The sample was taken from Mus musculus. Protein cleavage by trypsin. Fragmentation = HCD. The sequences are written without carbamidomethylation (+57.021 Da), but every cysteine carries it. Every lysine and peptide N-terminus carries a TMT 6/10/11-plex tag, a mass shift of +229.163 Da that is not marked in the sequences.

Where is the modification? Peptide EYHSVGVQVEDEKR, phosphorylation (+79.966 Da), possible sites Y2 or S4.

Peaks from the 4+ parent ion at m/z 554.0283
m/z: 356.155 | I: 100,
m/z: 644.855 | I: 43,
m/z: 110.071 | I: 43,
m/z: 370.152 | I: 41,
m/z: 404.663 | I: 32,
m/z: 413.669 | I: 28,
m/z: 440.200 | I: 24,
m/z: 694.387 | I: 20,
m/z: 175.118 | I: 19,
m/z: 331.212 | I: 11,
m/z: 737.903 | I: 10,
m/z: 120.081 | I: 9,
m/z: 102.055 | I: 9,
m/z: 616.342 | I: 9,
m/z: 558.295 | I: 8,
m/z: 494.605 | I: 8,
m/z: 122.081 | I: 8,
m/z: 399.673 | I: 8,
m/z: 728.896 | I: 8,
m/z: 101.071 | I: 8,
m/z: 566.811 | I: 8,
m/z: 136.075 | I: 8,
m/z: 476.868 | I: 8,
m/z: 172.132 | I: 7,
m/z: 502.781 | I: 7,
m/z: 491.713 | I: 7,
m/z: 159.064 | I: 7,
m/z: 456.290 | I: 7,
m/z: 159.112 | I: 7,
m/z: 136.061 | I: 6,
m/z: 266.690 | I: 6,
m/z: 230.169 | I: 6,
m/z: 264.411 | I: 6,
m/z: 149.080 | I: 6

The peptide is EY(+79.97)HSVGVQVEDEKR, with the modification on Y2. b3++ at 370.152 and y11++ at 737.903 can be explained by Y2 but not by S4.

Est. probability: 0.99
Fragment matches: {"y1": 175.118, "y2++": 266.690, "y3++": 331.212, "y6++": 502.781, "y7++": 566.811, "y8++": 616.342, "y9++": 644.855, "y10++": 694.387, "y11++": 737.903, "b3++": 370.152, "b4++": 413.669, "b6++": 491.713, "y7-NH3++": 558.295, "y11-H2O++": 728.896, "b4-H2O++": 404.663, "immonium Q": 101.071, "immonium E": 102.055, "immonium H": 110.071, "immonium Y": 136.075, "tag ion": 230.169}